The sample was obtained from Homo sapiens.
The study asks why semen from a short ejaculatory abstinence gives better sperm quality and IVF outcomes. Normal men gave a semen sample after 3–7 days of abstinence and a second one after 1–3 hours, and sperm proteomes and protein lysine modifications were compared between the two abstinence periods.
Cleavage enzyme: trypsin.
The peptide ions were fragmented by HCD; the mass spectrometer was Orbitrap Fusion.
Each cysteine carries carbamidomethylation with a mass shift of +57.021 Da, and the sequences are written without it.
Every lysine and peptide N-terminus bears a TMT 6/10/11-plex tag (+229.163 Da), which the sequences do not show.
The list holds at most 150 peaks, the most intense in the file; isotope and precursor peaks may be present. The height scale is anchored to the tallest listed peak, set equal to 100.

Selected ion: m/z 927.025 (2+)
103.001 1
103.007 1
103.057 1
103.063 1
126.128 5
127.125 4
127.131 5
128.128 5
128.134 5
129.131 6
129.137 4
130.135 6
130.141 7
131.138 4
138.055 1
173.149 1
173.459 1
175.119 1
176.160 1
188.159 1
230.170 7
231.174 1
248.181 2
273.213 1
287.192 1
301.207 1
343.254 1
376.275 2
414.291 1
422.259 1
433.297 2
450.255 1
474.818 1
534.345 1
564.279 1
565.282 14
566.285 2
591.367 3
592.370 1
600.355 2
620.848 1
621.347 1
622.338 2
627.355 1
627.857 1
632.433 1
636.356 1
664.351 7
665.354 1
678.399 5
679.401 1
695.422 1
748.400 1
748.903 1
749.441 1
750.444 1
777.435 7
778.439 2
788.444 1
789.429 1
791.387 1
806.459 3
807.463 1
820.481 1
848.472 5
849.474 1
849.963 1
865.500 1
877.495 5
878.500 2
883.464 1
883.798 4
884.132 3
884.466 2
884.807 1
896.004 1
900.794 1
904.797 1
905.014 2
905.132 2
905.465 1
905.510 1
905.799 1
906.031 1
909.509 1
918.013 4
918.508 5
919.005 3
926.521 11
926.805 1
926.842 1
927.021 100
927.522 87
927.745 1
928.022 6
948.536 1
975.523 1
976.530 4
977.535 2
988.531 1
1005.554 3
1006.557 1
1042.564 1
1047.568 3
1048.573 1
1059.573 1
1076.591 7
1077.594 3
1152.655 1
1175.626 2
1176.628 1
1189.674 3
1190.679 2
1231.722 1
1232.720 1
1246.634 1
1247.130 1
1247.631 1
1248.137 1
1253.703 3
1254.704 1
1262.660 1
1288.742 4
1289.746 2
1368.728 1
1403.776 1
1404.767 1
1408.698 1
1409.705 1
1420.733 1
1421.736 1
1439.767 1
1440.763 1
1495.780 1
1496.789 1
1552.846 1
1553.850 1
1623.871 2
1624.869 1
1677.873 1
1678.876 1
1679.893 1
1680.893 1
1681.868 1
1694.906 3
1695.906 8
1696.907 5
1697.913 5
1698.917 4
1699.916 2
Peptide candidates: unassigned
Precursor neutral mass: 1852.035 Da